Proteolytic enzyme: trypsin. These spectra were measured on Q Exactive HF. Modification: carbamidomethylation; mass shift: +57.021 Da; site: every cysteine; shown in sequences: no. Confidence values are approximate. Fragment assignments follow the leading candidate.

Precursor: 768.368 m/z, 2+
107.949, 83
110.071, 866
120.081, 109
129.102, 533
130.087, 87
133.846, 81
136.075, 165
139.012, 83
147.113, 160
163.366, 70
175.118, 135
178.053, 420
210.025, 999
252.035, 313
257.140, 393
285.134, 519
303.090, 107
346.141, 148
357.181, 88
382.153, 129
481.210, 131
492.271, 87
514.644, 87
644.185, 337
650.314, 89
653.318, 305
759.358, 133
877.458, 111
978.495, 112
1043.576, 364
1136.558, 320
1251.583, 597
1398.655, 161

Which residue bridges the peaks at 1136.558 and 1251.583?
The spacing of 115.025 matches aspartate (D), whose residue mass is 115.027.

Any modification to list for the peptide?
No, nothing to report.

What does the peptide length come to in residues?
15 residues long.

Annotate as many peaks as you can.
H immonium at 110.071, F immonium at 120.081, Y immonium at 136.075, y1 at 175.118, a2 at 257.140, b2 at 285.134, b3-H2O at 382.153, y6 at 650.314, precursor-H2O++ at 759.358, y9 at 877.458, y10 at 978.495, y12 at 1136.558, y13 at 1251.583, y14 at 1398.655

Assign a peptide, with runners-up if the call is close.
HFDGTTGAVYASPGR (confidence 99%)